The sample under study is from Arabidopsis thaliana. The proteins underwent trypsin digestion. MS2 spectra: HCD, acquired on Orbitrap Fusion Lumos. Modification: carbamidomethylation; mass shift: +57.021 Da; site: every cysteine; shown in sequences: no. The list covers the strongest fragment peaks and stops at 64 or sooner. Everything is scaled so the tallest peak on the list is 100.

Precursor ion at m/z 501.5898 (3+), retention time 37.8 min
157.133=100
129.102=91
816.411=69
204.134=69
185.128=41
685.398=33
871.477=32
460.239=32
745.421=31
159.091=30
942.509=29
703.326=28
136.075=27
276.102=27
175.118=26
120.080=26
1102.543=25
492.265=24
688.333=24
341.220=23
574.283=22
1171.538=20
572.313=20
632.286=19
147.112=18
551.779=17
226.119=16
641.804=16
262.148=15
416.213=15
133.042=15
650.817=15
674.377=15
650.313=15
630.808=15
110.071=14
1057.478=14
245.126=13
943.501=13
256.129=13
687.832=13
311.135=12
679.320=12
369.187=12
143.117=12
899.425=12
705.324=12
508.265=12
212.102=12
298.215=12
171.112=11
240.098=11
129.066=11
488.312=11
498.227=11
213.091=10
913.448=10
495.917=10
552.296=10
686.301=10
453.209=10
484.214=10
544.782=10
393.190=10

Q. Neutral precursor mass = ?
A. That works out to 1501.748 Da: (m/z − 1.00728) × 3.

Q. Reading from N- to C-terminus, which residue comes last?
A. That is lysine (K).

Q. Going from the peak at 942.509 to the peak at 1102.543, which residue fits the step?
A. The residue matching the gap of 160.034 is cysteine (C) with carbamidomethylation, residue mass 160.031.

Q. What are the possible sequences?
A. KNGTCAWLRPDGK
Confidence in the match: very high, 99%

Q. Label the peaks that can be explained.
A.
* 147.112 = y1
* 204.134 = y2
* 416.213 = y4
* 572.313 = y5
* 685.398 = y6
* 871.477 = y7
* 942.509 = y8
* 1102.543 = y9
* 551.779 = y9++
* 630.808 = y11++
* 687.832 = y12++
* 632.286 = b6
* 650.313 = b11++
* 129.102 = y1-H2O
* 679.320 = y12-NH3++
* 226.119 = b2-NH3
* 641.804 = b11-NH3++
* 495.917 = precursor-NH3+++
* 369.187 = int(RPD)
* 133.042 = immonium C(cam)
* 159.091 = immonium W
* 650.817 = b11++ isotope

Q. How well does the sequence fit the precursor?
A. The calculated m/z equals 501.5893; accordingly, the error equals +1.1 ppm.